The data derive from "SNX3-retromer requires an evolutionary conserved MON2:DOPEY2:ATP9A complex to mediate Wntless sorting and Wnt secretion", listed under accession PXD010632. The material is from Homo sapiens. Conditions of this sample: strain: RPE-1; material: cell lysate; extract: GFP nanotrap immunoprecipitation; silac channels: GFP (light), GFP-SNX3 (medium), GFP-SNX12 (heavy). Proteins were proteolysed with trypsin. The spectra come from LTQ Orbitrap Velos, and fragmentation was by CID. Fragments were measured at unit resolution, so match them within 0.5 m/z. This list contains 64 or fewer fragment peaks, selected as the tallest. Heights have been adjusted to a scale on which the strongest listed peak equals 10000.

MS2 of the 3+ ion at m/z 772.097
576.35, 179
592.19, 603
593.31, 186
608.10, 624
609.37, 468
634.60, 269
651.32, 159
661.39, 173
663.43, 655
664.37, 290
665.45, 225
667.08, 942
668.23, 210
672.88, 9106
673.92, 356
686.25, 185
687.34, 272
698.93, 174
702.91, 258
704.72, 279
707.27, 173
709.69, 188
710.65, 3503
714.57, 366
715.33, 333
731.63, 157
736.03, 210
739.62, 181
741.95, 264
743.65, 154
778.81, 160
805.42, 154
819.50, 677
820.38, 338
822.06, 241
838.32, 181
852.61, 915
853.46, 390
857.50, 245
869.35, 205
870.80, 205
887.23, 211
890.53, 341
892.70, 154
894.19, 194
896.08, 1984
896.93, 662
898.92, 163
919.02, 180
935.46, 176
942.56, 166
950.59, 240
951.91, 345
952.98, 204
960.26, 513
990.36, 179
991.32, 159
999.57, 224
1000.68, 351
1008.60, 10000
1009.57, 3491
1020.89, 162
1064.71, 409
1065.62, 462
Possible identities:
1. ANLPQSFQVDTSK[Label:13C(6)15N(2)]AGVAPLQVK[Label:13C(6)15N(2)]: 0.99
Formula: C90[13C]12H168N24[15N]4O32
Calculated mass: 2313.2663 Da
Share of listed intensity explained: 63%
Protein match: Filamin-A (FLNA, P21333)
Taxon: Homo sapiens
Precursor neutral mass: 2313.269 Da
Interpreted peaks: {"663.43": "y6", "664.37": "y6+i", "667.08": "y19-H2O(3+) or y19-NH3(3+)", "672.88": "y19(3+)", "710.65": "y20(3+)", "819.50": "y8", "820.38": "y8+i", "852.61": "y16(2+)", "890.53": "y9", "896.08": "y17(2+)", "1008.60": "y19(2+) or y10-H2O"}